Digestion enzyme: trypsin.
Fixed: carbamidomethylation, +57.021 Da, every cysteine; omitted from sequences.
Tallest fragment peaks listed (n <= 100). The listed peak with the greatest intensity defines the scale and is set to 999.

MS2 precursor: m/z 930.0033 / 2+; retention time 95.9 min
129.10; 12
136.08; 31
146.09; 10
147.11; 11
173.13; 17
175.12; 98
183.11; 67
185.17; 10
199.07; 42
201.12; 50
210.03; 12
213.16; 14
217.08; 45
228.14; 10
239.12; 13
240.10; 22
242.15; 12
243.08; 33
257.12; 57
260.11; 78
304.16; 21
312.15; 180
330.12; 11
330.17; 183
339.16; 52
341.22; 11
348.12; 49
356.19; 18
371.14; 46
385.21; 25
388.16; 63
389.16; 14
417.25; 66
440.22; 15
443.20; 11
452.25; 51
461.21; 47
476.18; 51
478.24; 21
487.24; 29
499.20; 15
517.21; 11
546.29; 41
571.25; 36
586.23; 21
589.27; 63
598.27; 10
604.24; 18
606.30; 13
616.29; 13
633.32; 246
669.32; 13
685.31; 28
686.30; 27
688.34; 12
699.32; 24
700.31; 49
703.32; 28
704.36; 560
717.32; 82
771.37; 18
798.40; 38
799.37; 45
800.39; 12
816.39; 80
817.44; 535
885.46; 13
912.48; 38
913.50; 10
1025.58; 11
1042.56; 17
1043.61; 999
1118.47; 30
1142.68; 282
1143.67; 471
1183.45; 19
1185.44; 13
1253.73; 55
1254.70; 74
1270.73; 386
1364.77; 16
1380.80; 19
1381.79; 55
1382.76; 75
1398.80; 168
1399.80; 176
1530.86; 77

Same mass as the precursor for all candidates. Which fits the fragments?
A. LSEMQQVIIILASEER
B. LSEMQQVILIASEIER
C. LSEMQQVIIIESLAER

B, i.e. LSEMQQVILIASEIER. Matches (b and y ions) = 15 for A, 18 for B and 15 for C.

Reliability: 0.99
Fragment annotation:
y9: 1043.61
y6: 704.36
y7: 817.44
y11: 1270.73
y10: 1142.68
y5: 633.32
b3: 330.17
b3-H2O: 312.15
y12 13C: 1399.80
y12: 1398.80
y1: 175.12
b6: 717.32
b7: 816.39
internal-MQ: 260.11
b2-H2O: 183.11
y3: 417.25
internal-MQQ: 388.16
b5: 589.27
internal-QQ: 257.12
y12-NH3: 1381.79
internal-SEMQ: 476.18
b2: 201.12
internal-SEM: 348.12
b4: 461.21
b7-NH3: 799.37
internal-SE: 217.08
internal-SE-H2O: 199.07
y4: 546.29
b5-H2O: 571.25
b6-H2O: 699.32
y2: 304.16
y12-H2O: 1380.80
internal-QQV: 356.19
a2: 173.13
b9: 1042.56
internal-VI: 213.16
b4-H2O: 443.20
internal-EMQQ: 517.21
internal-QVI: 341.22
internal-QV: 228.14
y8-NH3: 913.50
internal-VI-CO: 185.17